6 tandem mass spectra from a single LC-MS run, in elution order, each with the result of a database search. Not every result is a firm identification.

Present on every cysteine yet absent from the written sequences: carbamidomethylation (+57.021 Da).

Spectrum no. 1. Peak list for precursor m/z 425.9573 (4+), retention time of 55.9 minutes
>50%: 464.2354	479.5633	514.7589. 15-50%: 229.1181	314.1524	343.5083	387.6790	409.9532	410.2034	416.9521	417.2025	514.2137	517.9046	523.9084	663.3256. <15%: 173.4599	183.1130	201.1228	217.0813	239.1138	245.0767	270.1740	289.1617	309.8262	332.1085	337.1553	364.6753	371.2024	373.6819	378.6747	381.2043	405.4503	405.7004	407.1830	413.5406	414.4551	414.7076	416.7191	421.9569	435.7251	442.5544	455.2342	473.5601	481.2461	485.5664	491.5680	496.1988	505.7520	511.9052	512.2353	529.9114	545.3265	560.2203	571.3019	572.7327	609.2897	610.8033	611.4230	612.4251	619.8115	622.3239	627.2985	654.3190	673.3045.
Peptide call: IDES(+27.99)SLTGESDHVRK
P(correct): 0.45
Could also be: IDESS(+27.99)LTGESDHVRK [0.45]
The peaks do not settle the modification site.
Fragment ions, taking the likeliest candidate: 270.1740 y_4++; 371.2024 y_6++; 435.7251 y_7++; 464.2354 y_8++; 309.8262 y_8+++; 514.7589 y_9++; 343.5083 y_9+++; 571.3019 y_10++; 381.2043 y_10+++; 491.5680 y_13+++; 529.9114 y_14+++; 229.1181 b_2+; 560.2203 b_5+; 673.3045 b_6+; 455.2342 y_8-H2O++; 505.7520 y_9-H2O++; 663.3256 y_12-H2O++; 201.1228 a_2+; 217.0813 int. ES; 245.0767 int. DE; 332.1085 int. ES(+27.99)S

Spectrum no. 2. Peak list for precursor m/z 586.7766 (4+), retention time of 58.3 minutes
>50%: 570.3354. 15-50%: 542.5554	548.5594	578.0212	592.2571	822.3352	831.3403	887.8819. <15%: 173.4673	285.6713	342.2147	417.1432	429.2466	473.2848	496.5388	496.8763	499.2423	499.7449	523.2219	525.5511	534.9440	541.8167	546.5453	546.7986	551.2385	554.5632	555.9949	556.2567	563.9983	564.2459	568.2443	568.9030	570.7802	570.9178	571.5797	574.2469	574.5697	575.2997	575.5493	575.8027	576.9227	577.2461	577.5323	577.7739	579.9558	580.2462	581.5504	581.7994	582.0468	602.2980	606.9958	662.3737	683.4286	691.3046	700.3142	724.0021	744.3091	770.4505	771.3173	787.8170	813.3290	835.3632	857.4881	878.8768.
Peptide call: NTQGGHSRN(+0.98)SSGSSESSLPNLAR
P(correct): 0.50
Could also be: N(+0.98)TQGGHSRNSSGSSESSLPNLAR [0.30]
The peaks do not settle the modification site.
Fragment ions, taking the likeliest candidate: 473.2848 y_4+; 570.3354 y_5+; 285.6713 y_5++; 683.4286 y_6+; 342.2147 y_6++; 770.4505 y_7+; 857.4881 y_8+; 429.2466 y_8++; 564.2459 b_11++; 744.3091 b_15++; 496.5388 b_15+++; 787.8170 b_16++; 525.5511 b_16+++; 831.3403 b_17++; 554.5632 b_17+++; 887.8819 b_18++; 592.2571 b_18+++; 700.3142 b_21+++; 724.0021 b_22+++; 577.2461 b_6-H2O+; 822.3352 b_17-H2O++; 878.8768 b_18-H2O++; 496.8763 b_15+++ isotope

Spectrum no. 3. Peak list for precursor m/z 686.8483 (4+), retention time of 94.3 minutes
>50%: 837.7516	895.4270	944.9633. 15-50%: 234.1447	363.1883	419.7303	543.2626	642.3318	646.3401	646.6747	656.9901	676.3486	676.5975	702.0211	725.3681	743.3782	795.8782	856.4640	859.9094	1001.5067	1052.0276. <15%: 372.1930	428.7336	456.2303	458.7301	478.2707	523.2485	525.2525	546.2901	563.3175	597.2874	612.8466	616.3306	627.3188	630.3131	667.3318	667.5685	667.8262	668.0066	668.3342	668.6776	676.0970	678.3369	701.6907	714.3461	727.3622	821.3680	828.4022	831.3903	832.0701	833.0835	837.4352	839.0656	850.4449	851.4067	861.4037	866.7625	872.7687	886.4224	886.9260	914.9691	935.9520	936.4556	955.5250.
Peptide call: (+43.01)-RAGQSVTIVAQYRPEEYSRFESK
P(correct): 0.55
Fragment ions: 234.1447 y_2+; 363.1883 y_3+; 458.7301 y_7++; 523.2485 y_8++; 714.3461 y_11++; 795.8782 y_12++; 859.9094 y_13++; 895.4270 y_14++; 597.2874 y_14+++; 944.9633 y_15++; 630.3131 y_15+++; 1001.5067 y_16++; 668.0066 y_16+++; 1052.0276 y_17++; 701.6907 y_17+++; 456.2303 b_4+; 543.2626 b_5+; 642.3318 b_6+; 743.3782 b_7+; 372.1930 b_7++; 856.4640 b_8+; 428.7336 b_8++; 955.5250 b_9+; 478.2707 b_9++; 850.4449 b_15++; 914.9691 b_16++; 837.7516 b_21+++; 866.7625 b_22+++; 886.4224 y_14-H2O++; 935.9520 y_15-H2O++; 936.4556 y_15-NH3++; 525.2525 b_5-H2O+; 725.3681 b_7-H2O+; 419.7303 b_8-H2O++; 702.0211 y_17+++ isotope; 886.9260 y_14-H2O++ isotope

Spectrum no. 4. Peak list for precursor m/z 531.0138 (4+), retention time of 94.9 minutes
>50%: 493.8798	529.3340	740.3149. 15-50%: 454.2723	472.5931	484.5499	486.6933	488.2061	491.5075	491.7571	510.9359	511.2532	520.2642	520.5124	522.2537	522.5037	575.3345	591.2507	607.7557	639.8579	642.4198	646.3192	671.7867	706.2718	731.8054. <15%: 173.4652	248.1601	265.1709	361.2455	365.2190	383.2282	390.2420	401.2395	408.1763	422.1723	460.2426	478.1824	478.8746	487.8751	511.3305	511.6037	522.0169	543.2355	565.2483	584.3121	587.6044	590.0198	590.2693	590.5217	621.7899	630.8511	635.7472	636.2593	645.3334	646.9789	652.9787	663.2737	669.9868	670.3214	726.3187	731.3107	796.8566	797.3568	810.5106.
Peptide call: (+43.01)-DRFEDHEIEGAHLPALTK
P(correct): 0.60
Fragment ions: 248.1601 y_2+; 361.2455 y_3+; 529.3340 y_5+; 265.1709 y_5++; 642.4198 y_6+; 390.2420 y_7++; 454.2723 y_9++; 575.3345 y_11++; 639.8579 y_12++; 472.5931 y_13+++; 510.9359 y_14+++; 491.5075 y_17++++; 591.2507 b_4+; 706.2718 b_5+; 422.1723 b_6++; 486.6933 b_7++; 543.2355 b_8++; 607.7557 b_9++; 671.7867 b_11++; 740.3149 b_12++; 493.8798 b_12+++; 796.8566 b_13++; 587.6044 b_15+++; 630.8511 y_12-H2O++; 478.1824 b_7-NH3++; 663.2737 b_11-NH3++; 731.3107 b_12-H2O++; 731.8054 b_12-NH3++; 383.2282 int. PALT; 491.7571 y_17++++ isotope; 797.3568 b_13++ isotope

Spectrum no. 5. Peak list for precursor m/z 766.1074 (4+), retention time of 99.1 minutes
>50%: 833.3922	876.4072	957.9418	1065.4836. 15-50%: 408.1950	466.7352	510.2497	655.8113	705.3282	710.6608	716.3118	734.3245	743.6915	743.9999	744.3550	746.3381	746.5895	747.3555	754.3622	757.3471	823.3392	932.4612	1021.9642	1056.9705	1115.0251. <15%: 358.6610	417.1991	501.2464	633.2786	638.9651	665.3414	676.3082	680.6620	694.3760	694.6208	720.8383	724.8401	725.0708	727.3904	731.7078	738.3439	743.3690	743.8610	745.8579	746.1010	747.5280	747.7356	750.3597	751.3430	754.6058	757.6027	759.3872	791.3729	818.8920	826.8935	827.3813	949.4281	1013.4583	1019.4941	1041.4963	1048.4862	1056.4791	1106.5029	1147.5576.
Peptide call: none found

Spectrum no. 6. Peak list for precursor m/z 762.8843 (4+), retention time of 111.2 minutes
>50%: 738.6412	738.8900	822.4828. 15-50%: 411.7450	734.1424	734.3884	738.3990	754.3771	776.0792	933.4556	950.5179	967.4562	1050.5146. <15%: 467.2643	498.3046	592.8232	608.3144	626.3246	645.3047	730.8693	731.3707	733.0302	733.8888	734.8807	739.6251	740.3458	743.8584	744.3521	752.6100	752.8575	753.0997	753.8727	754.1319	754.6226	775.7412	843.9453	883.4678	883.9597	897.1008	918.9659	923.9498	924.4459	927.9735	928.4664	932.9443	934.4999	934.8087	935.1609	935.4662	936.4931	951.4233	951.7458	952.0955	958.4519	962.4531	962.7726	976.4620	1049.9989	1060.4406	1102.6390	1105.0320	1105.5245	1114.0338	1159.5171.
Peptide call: ERLSAS(+79.97)PQEVGKPYLESFQPNLHITK
P(correct): 0.65
Could also be: ERLS(+79.97)ASPQEVGKPYLESFQPNLHITK [0.20]
The peaks do not settle the modification site.
Fragment ions, taking the likeliest candidate: 498.3046 y_4+; 822.4828 y_7+; 411.7450 y_7++; 592.8232 y_10++; 843.9453 y_14++; 936.4931 y_16++; 775.7412 y_20+++; 932.9443 b_16++; 976.4620 b_17++; 1049.9989 b_18++; 1114.0338 b_19++; 467.2643 y_8-NH3++; 626.3246 b_6-H3PO4+; 1060.4406 b_9-H2O+; 1159.5171 b_10-H2O+; 883.9597 b_16-H3PO4++; 923.9498 b_16-H2O++; 967.4562 b_17-H2O++; 1105.0320 b_19-H2O++; 1105.5245 b_19-NH3++; 738.3990 precursor-H3PO4++++; 776.0792 y_20+++ isotope; 924.4459 b_16-H2O++ isotope

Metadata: The sample was obtained from Mus musculus. Digestion was done with trypsin. The fragmentation method was CID, and the measurements were made on LTQ Orbitrap Elite.